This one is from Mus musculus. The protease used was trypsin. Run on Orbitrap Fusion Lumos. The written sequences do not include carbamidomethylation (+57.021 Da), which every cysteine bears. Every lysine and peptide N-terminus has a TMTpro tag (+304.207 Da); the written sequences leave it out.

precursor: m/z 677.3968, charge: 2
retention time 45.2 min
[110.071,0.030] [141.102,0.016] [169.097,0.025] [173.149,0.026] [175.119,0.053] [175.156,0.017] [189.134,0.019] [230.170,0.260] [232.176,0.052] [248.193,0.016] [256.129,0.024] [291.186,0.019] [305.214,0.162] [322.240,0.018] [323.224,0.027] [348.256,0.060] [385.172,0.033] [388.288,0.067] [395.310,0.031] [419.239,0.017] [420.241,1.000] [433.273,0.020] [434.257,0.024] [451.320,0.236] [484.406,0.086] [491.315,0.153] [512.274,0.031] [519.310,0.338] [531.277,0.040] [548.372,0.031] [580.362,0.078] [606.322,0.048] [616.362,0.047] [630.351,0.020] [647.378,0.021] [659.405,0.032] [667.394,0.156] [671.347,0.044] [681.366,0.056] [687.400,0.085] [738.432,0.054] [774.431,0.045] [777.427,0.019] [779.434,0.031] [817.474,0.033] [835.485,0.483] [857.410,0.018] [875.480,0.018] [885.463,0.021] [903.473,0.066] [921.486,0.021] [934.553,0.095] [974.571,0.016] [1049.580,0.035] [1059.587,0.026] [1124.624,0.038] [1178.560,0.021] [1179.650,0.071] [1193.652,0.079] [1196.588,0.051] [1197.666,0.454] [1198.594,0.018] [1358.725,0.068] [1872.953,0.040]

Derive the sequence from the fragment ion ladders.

The precursor at m/z 677.3968, charge 2+, has a neutral mass of 1352.779 Da.

y-ion ladder, read starting at the C-terminus, from H2O plus a proton (19.018):
y1 451.320: +432.302 = K(+304.21)
y2 580.362: +129.042 = E
y3 667.394: +87.032 = S
y4 738.432: +71.038 = A
y5 835.485: +97.053 = P
y6 934.553: +99.068 = V
From the end of the y ladder to the whole peptide (MH+): 419.23 = D with the terminal +304.21

Here is the b series, read from the N-terminus and starting from a proton (1.007):
b1 420.241: +419.234 = D with the terminal +304.21
b2 519.310: +99.069 = V
b3 616.362: +97.052 = P
b4 687.400: +71.038 = A
b5 774.431: +87.031 = S
b6 903.473: +129.042 = E
Remainder from the last b ion to MH+ minus water: 432.30 = K(+304.21)

The spectrum matches DVPASEK, whose calculated mass is 1352.780 Da.

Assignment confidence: 0.99
Fragment ions: 451.320 [y1 +K] | 580.362 [y2 +E] | 667.394 [y3 +S] | 738.432 [y4 +A] | 835.485 [y5 +P] | 934.553 [y6 +V] | 420.241 [b1 +D] | 519.310 [b2 +V] | 616.362 [b3 +P] | 687.400 [b4 +A] | 774.431 [b5 +S] | 903.473 [b6 +E] | 817.474 [y5-H2O] | 885.463 [b6-H2O] | 491.315 [a2] | 659.405 [a4] | 875.480 [a6] | 141.102 [int PA-CO] | 169.097 [int PA] | 256.129 [int PAS] | 385.172 [int PASE] | 305.214 [whole tag]